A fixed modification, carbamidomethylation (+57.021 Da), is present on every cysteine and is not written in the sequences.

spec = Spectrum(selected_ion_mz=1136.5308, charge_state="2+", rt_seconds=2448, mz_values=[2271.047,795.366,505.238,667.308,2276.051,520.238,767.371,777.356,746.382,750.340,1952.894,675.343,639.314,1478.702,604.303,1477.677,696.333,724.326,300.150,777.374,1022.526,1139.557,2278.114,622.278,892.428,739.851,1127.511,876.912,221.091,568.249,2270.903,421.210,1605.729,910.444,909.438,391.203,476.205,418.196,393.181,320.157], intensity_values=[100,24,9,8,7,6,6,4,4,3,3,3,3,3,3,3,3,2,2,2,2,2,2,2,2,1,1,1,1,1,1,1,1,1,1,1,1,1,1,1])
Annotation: y5 505.238, y6 604.303, y7 675.343, y8 746.382, y9 909.438, y10 1022.526, y15 1477.677, y17 1605.729, y18++ 876.912, y20 1952.894, b2 221.091, b3 320.157, b4 391.203, b5 520.238, b6 667.308, b7 724.326, b8 795.366, b9 892.428, b8-H2O 777.356, a6 639.314, a7 696.333, a8 767.371, precursor-H2O++ 1127.511, y9 isotope 910.444
Candidate peptides:
1. GYVAEFGAPGDDALYAAVSEGGR, probability 0.99
PTMs: none
Molecular formula: C100H146N26O35
Monoisotopic mass: 2271.0444 Da
Error: +1.2 ppm
Bonds covered: 14 of 22
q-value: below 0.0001
Organism: Caulobacter vibrioides

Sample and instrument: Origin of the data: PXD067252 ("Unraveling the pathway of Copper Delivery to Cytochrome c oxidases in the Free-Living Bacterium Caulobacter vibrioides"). Material from Caulobacter vibrioides NA1000 was analysed. Proteolytic enzyme: trypsin. Mass spectrometer: timsTOF Pro.